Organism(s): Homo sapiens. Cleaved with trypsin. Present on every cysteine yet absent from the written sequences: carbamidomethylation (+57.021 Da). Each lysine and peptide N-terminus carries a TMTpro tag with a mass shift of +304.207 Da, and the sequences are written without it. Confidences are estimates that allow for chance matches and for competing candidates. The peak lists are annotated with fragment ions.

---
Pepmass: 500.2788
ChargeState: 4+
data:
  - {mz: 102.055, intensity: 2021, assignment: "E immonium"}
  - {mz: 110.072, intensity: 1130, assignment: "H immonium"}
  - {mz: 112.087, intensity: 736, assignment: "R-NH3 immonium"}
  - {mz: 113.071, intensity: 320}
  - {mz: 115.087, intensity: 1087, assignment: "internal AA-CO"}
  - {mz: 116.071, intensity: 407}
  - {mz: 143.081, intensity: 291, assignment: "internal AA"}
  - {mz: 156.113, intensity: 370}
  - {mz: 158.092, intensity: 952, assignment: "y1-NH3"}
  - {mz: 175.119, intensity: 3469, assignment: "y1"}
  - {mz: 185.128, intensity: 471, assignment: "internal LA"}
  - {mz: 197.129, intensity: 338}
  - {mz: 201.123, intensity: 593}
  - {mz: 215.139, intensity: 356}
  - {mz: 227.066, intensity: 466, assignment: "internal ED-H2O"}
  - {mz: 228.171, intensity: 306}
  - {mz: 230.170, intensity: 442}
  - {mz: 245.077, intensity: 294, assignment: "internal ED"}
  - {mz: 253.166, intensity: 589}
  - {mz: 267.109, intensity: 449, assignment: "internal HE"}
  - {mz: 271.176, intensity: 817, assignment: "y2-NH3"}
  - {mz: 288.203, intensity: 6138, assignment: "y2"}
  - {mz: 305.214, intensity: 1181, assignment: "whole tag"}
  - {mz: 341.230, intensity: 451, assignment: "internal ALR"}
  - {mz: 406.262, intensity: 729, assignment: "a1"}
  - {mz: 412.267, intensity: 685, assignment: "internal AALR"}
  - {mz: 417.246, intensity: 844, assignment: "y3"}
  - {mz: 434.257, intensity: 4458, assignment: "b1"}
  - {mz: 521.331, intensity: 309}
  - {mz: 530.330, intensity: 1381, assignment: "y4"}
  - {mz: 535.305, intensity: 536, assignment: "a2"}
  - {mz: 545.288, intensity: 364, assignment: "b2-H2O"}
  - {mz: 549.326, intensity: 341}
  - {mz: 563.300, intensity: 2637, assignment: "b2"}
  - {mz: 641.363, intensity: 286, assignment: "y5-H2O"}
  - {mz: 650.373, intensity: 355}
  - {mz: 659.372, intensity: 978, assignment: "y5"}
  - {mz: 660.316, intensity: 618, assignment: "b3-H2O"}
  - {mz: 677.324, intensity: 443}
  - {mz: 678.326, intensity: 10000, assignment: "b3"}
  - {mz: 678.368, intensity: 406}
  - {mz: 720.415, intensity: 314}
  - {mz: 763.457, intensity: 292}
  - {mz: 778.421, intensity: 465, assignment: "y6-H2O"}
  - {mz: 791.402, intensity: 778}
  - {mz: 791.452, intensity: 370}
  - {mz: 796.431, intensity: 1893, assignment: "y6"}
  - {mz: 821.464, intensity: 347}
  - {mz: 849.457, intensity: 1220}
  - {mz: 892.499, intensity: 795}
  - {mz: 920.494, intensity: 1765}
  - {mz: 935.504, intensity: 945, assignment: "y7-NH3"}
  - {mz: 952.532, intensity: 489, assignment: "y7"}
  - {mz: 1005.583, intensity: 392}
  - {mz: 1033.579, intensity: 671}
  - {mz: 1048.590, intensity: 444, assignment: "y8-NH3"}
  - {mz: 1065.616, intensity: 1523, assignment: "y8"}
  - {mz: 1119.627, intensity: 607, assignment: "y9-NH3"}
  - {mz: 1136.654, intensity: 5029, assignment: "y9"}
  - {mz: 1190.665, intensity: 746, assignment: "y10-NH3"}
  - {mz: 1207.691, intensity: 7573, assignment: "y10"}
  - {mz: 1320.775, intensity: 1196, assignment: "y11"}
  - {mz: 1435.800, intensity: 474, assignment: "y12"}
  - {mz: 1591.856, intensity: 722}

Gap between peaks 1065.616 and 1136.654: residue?
The spacing of 71.038 matches alanine (A), whose residue mass is 71.037.

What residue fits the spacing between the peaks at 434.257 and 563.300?
The spacing comes out at 129.043. That corresponds to glutamate (E), residue mass 129.043.

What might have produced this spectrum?
EEDLAALRHEIELR, 0.99

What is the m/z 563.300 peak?
That's b2 at m/z 563.300, in other words the first 2 residues (EE), charge 1+.

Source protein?
Dynamin-like GTPase OPA1, mitochondrial (OPA1, O60313), residues 353 to 366.